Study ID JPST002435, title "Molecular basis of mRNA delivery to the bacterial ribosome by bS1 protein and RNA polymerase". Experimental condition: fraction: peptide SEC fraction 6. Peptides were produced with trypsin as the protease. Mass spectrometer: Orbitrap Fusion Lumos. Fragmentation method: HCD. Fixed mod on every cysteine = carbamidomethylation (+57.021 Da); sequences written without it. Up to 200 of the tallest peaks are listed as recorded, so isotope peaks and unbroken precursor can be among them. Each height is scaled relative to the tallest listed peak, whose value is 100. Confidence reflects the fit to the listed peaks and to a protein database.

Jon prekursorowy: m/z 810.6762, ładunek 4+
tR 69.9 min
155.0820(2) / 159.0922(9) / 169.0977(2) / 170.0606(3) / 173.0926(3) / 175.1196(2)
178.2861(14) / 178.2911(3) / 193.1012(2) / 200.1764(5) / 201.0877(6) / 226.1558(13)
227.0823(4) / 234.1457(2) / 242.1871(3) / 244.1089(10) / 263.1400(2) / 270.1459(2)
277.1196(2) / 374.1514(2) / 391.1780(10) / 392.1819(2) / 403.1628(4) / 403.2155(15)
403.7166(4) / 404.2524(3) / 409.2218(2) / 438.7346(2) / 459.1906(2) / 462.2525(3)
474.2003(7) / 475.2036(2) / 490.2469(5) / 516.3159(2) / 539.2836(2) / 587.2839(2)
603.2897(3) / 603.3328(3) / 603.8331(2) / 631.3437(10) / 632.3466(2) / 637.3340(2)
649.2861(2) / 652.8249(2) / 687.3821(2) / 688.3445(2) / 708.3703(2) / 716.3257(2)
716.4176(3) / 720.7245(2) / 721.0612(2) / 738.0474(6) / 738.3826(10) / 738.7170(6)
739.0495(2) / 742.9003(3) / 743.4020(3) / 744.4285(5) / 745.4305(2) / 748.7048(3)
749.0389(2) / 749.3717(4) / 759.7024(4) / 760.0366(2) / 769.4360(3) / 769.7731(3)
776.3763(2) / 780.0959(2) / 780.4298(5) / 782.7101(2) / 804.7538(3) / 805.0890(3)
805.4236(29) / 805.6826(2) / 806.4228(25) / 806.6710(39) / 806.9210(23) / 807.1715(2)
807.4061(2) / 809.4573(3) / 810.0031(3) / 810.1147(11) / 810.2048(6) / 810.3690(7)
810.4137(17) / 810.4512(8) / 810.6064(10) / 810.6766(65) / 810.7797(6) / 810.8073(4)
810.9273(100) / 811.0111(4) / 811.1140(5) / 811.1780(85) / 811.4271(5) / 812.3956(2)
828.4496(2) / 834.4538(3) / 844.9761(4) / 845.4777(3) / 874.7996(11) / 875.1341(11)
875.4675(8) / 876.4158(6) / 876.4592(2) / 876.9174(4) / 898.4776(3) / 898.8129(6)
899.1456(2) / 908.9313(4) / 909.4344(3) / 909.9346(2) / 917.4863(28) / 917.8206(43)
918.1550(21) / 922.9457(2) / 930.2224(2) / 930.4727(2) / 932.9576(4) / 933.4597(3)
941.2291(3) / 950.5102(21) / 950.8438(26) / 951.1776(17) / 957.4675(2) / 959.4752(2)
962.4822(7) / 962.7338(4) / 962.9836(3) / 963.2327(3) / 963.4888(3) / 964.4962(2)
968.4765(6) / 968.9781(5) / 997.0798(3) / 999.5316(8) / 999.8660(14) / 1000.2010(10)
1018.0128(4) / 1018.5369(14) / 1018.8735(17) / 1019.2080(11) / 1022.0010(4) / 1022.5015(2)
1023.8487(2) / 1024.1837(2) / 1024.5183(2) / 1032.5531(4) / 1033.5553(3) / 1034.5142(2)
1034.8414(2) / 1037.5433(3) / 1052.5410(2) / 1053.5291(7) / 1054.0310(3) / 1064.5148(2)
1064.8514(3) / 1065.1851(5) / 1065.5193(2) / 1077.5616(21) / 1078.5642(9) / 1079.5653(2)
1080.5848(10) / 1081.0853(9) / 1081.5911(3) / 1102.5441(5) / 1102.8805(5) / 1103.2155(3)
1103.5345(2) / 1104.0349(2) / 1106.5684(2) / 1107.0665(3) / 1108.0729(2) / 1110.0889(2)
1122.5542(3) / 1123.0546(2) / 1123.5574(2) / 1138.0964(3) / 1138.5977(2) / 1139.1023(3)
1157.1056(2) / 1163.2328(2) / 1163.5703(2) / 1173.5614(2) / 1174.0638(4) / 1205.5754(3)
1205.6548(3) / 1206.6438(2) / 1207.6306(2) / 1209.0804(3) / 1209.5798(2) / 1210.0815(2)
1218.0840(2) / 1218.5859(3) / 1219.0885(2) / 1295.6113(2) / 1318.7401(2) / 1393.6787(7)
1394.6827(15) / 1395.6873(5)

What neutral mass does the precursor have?
M = (m/z − 1.00728) × 4 = 3238.676 Da.

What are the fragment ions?
- 175.12: y1 +R
- 738.38: y6
- 1077.56: y9 +PEL
- 539.28: y9 2+
- 1205.65: y10 +K
- 603.33: y10 2+
- 1318.74: y11 +L
- 716.42: y12 2+ +L
- 844.98: y14 2+ +AW
- 1080.58: y18 2+
- 720.72: y18 3+
- 1138.10: y19 2+ +D
- 804.75: y20 3+ +H
- 874.80: y22 3+ +PL
- 898.48: y23 3+ +A
- 950.51: y25 3+ +VG
- 999.53: y26 3+ +F
- 1018.54: y27 3+ +G
- 244.11: b2 +WG
- 391.18: b3 +F
- 490.25: b4 +V
- 828.45: b8
- 776.38: b14 2+
- 1018.01: b18 2+
- 917.49: b24 3+
- 462.25: a4
- 810.68: precursor 4+
- 159.09: W immonium
- 392.18: b3 13C
- 603.83: y10 2+ 13C
- 721.06: y18 3+ 13C
- 805.09: y20 3+ 13C
- 810.93: precursor 4+ 13C
- 811.18: precursor 4+ 13C2
- 811.43: precursor 4+ 13C3
- 845.48: y14 2+ 13C
- 875.13: y22 3+ 13C
- 875.47: y22 3+ 13C2
- 898.81: y23 3+ 13C
- 899.15: y23 3+ 13C2
- 917.82: b24 3+ 13C
- 918.16: b24 3+ 13C2
- 950.84: y25 3+ 13C
- 951.18: y25 3+ 13C2
- 999.87: y26 3+ 13C
- 1000.20: y26 3+ 13C2
- 1018.87: y27 3+ 13C
- 1019.21: y27 3+ 13C2
- 1078.56: y9 13C
- 1079.57: y9 13C2
- 1081.09: y18 2+ 13C
- 1081.59: y18 2+ 13C2
- 1138.60: y19 2+ 13C
- 1139.10: y19 2+ 13C2

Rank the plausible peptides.
1) WGFVGAPLHDPCTIAWLLKPELFTSVER (99%)
Looks chimeric with: EFAEATGIDSLAVAIGTAHGMYASAPALDFSR (4+), giving b2 277.12, y3 409.22, y5 637.33, b6 649.29, y6 708.37, y7 805.42, y8 876.46, y9 963.49, b12 1205.58